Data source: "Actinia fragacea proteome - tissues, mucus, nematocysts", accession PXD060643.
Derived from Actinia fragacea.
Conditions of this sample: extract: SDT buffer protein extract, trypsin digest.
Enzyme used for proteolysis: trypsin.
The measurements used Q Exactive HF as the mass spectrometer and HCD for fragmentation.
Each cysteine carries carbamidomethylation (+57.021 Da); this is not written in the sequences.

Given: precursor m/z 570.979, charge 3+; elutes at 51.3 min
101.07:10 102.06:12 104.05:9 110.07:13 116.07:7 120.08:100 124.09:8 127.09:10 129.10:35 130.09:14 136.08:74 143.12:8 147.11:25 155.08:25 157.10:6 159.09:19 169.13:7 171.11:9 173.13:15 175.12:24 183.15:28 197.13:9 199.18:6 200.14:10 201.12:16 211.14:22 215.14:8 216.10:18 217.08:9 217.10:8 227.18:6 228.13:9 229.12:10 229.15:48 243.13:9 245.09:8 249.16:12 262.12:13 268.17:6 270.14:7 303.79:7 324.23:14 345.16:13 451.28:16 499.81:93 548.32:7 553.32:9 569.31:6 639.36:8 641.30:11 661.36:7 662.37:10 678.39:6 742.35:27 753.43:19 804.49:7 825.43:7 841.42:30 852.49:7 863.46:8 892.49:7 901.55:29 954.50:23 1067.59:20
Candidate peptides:
1. FNTAPIILVTAEHER	0.99
PTMs: none
Intensity explained: 31%
Bonds covered: 8 of 14
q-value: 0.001
Source protein: Uncharacterized protein LOC116305805 (LOC116305805, A0A6P8IX21)
Precursor neutral mass: 1709.915 Da
Residues the ladder does not order: F1-N2, T3-A4, P5-I6, A11-E14
Annotation:
- 102.06: E immonium
- 110.07: H immonium
- 120.08: F immonium
- 175.12: y1
- 245.09: b2-NH3
- 262.12: b2
- 270.14: internal-TAP
- 324.23: internal-PII
- 345.16: b3-H2O
- 639.36: y11++
- 641.30: y5
- 742.35: y6
- 841.42: y7
- 852.49: b8-H2O
- 954.50: y8
- 1067.59: y9